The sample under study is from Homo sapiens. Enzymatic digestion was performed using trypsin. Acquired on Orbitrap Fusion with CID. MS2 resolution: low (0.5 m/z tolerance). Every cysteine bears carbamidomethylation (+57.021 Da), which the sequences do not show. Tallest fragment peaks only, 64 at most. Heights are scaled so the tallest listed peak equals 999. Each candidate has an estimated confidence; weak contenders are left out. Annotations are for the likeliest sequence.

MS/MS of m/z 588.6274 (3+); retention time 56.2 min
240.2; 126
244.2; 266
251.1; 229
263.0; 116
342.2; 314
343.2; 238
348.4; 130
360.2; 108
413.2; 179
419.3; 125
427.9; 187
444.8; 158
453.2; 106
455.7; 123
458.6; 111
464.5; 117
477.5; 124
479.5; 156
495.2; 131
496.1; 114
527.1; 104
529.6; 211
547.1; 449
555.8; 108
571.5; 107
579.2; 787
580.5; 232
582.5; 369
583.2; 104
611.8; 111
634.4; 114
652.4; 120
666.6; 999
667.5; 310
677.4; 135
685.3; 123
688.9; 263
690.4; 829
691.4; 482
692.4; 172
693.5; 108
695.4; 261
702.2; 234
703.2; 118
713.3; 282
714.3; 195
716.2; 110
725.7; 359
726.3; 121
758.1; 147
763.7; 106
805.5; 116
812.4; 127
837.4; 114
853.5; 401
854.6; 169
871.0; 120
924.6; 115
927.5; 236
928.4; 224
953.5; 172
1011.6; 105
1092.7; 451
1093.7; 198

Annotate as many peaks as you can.
y2 244.2, y3 343.2, y6 690.4, y7 837.4, y7(2+) 419.3, b2 251.1, b6 713.3, b7 812.4, b8 927.5, b8(2+) 464.5, b6-H2O 695.4, a6 685.3, precursor-H2O(3+) 582.5, y6+i 691.4

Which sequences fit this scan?
  LHPTYTVDM(ox)PSYVPK	near certain, 99%

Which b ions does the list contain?
b2, b6, b7 and b8.